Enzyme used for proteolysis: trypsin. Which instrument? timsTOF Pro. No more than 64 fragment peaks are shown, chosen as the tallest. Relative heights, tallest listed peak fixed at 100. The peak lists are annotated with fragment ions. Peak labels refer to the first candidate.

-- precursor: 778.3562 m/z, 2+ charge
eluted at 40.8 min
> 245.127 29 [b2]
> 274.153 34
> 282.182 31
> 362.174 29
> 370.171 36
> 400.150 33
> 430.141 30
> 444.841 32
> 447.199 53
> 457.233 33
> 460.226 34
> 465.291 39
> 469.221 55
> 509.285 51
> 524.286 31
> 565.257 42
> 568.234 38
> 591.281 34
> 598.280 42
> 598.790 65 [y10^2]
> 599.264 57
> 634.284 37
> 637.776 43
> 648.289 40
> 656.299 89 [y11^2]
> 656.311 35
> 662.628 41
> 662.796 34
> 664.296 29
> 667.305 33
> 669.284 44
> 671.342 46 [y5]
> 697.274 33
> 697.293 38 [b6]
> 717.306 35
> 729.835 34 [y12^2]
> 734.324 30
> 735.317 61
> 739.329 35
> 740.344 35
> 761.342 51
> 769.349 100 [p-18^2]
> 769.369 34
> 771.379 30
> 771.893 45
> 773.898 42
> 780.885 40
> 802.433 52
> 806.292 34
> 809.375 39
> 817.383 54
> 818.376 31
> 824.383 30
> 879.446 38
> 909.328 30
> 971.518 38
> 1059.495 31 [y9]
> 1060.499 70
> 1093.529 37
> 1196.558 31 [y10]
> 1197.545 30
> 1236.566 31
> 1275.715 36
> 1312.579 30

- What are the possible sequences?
  PFDHAESTYGLYR 0.99